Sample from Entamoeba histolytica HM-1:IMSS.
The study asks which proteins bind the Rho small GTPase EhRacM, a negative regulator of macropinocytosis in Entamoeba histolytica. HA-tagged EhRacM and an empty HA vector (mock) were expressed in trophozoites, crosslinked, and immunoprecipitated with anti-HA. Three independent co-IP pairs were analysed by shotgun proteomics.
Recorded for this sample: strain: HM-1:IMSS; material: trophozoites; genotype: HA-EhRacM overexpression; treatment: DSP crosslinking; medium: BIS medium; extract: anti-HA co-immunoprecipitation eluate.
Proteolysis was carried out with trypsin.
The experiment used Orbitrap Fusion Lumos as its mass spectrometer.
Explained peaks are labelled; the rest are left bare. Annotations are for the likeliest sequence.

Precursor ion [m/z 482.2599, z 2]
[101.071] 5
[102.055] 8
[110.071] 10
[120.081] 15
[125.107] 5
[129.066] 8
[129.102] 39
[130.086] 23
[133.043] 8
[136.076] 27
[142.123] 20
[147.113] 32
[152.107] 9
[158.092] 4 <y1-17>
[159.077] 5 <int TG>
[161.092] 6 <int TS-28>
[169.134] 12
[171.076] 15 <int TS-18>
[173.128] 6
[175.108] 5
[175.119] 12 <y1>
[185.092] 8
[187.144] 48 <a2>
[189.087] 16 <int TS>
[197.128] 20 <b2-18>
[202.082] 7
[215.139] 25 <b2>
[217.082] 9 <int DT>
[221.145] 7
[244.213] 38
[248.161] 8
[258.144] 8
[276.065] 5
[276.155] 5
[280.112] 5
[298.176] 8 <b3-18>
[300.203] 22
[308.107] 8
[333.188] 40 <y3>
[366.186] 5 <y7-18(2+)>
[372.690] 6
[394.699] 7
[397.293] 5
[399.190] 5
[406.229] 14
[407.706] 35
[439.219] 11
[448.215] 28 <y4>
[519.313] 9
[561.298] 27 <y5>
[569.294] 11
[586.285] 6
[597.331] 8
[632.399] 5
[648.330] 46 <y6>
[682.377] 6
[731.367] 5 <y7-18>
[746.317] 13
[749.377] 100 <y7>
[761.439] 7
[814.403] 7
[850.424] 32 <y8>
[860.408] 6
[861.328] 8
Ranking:
- LTTSLDTGR [very high, 99%]
Modified residues: none; Calculated mass: 962.5033 Da; Mass error: +2.0 ppm; Bonds covered: 7 of 8; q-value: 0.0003; Observed mass: 962.505 Da; Residues the ladder does not order: T7-G8